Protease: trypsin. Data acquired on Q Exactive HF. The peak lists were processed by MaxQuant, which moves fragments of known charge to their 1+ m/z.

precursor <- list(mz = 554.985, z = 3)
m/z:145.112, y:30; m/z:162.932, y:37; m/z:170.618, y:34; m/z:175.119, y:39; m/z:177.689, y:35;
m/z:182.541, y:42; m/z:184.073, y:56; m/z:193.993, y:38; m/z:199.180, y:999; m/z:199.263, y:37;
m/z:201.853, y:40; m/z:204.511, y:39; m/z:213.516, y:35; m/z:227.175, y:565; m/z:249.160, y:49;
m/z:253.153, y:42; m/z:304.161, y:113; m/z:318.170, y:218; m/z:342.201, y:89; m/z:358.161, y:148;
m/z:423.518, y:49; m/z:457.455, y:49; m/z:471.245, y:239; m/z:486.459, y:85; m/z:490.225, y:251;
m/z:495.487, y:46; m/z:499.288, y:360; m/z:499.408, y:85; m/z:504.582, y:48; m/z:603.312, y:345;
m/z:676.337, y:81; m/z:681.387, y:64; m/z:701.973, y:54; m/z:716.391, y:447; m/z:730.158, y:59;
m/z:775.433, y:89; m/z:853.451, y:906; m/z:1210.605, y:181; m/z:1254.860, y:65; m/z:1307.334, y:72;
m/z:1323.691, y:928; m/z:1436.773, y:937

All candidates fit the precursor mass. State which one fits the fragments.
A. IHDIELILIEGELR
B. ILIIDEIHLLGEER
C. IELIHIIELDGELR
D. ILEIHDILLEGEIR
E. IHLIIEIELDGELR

Answer: B
Count the b and y ions that match: 4 for A, 11 for B, 2 for C, 6 for D and 2 for E.

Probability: 99%
Assigned peaks: [(199.180, "a2"), (1436.773, "y12"), (1323.691, "y11"), (853.451, "y7"), (227.175, "b2"), (716.391, "y6"), (603.312, "y5"), (490.225, "y4"), (471.245, "internal IIDE"), (1210.605, "y10"), (358.161, "internal IDE"), (304.161, "y2"), (775.433, "y13 2+"), (342.201, "internal IID"), (175.119, "y1")]